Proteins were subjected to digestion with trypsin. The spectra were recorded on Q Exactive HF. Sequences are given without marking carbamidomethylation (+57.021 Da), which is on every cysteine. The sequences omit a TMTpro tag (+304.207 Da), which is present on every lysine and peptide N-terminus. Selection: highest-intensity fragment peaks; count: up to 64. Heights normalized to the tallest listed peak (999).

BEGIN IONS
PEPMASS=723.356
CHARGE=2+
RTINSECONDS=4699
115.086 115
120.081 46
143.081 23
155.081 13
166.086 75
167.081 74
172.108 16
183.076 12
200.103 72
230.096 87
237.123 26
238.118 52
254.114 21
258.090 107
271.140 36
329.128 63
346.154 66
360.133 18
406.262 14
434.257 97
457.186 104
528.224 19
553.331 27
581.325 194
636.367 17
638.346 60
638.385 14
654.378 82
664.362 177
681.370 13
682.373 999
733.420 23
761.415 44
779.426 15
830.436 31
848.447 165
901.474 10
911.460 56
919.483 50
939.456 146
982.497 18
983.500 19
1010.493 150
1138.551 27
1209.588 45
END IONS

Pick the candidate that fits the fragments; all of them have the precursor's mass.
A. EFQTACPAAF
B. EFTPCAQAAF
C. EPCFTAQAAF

The answer is B, EFTPCAQAAF. Matching b and y ions: 6 for A, 10 for B and 7 for C.

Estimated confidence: near certain, 99%
Identified fragments:
- 166.09: y1
- 237.12: y2
- 434.26: b1
- 581.33: b2
- 682.37: b3
- 779.43: b4
- 939.46: b5
- 1010.49: b6
- 1138.55: b7
- 1209.59: b8
- 664.36: b3-H2O
- 761.42: b4-H2O
- 406.26: a1
- 553.33: a2
- 654.38: a3
- 911.46: a5
- 982.50: a6
- 115.09: int. AA-CO
- 143.08: int. AA
- 172.11: int. AQ-CO
- 200.10: int. AQ
- 230.10: int. PC-CO
- 258.09: int. PC
- 271.14: int. AQA
- 329.13: int. PCA
- 360.13: int. CAQ
- 457.19: int. PCAQ
- 528.22: int. PCAQA
- 120.08: Imm-F
- 983.50: a6 iso1